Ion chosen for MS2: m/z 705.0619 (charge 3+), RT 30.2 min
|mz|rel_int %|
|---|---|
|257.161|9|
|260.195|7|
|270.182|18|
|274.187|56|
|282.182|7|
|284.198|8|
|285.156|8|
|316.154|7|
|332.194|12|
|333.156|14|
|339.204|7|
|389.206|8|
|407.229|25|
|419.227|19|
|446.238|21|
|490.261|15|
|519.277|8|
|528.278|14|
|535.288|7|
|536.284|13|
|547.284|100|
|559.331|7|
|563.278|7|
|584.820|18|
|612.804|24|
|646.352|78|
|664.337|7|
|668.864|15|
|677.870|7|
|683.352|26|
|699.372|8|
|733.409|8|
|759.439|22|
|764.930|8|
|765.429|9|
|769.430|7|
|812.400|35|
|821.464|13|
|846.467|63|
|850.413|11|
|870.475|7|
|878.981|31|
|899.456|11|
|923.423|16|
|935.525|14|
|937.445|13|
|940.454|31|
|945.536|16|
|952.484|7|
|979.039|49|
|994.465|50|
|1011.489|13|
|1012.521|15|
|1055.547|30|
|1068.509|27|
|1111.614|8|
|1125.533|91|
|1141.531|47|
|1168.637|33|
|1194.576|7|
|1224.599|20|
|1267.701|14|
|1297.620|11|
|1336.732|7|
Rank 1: GVSLDIQRGELVSLVGASGAGK
Estimated probability: 99%
Alternative assignments: none
Elemental formula: C90H157N27O31 | Theoretical neutral mass: 2112.1539 Da | Bond coverage: 14 of 21 | Source protein: Lipoprotein-releasing system ATP-binding protein LolD (lolD, Q1D382) | Taxon: Myxococcus xanthus | Order taken from the database: G1-V2, Q7-E10, G19-K22
Fragment ions: 547.284 y7+ | 646.352 y8+ | 846.467 y10+ | 979.039 y20++ | 1168.637 b11+ | 878.981 y18++ | 1055.547 b10+ | 759.439 y9+ | 419.227 y5+ | 584.820 b11++ | 945.536 y11+ | 490.261 y6+ | 668.864 b13-H2O++ | 528.278 b10++ | 935.525 y19++ | 1267.701 b12+ | 821.464 y17++ | 332.194 y4+ | 765.429 y16++ isotope | 257.161 y3-H2O+ | 519.277 b10-H2O++ | 764.930 y16++ | 1336.732 b13-H2O+ | 677.870 b13++ | 339.204 b4-H2O+ | 870.475 y18-NH3++
Looks chimeric with: LGVFGSWEQPYK [z=2] - 270.182 b3+ | 407.229 y3+ | 535.288 y4+ | 850.413 y6+ | 937.445 y7+ | 994.465 y8+ | 1141.531 y9+ | 1297.620 y11+

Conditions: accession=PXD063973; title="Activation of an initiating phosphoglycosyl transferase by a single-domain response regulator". The biological material was derived from Myxococcus xanthus DK 1622. Experimental condition: strain: DK1622 background; material: cells. The digesting enzyme was trypsin. Acquired on Orbitrap Exploris 480 with HCD.